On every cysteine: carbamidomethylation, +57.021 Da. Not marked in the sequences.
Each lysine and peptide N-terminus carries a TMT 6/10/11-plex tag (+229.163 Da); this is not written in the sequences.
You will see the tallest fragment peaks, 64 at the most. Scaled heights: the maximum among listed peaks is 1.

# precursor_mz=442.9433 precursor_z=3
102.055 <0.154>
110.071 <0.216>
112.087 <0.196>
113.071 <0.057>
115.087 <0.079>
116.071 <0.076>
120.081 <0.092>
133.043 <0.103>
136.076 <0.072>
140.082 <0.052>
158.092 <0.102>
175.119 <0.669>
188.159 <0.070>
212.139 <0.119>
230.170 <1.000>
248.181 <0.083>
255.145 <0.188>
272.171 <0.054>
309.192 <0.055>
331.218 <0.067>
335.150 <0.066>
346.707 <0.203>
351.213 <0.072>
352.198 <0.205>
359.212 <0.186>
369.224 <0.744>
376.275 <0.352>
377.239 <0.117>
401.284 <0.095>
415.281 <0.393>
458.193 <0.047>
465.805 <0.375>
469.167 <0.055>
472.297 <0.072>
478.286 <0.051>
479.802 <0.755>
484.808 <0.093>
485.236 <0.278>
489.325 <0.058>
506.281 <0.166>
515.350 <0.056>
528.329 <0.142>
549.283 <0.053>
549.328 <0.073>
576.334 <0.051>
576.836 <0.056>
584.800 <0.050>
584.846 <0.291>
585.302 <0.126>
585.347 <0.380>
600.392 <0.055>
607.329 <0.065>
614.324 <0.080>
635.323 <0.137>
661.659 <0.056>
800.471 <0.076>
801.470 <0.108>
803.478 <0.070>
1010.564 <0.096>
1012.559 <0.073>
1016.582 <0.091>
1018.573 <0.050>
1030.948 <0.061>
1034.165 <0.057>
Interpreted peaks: 175.119 (y1), 272.171 (y2), 369.224 (y3), 484.808 (y6++), 359.212 (b1), 472.297 (b2), 415.281 (b3++), 479.802 (b4++), 528.329 (b5++), 158.092 (y1-NH3), 255.145 (y2-NH3), 351.213 (y3-H2O), 352.198 (y3-NH3), 331.218 (a1), 600.392 (int(LKE)), 102.055 (immonium E), 112.087 (immonium R-NH3), 230.170 (intact tag)
Top hit: ELKEPPR (prob. 99%)
Modifications: only the fixed ones
Intensity explained: 50%
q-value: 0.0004
Protein: Dihydrofolate reductase (Dhfr, P00375)
Organism: Mus musculus

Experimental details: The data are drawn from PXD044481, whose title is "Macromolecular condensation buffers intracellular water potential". The sample comes from Mus musculus. The sample: material: primary lung fibroblasts; tmt channels: control, hypoosmotic, hyperosmotic, low temperature, high temperature (duplicates) mixed in one run. Enzymatic digestion was performed using trypsin. Spectra were recorded on Q Exactive using HCD fragmentation.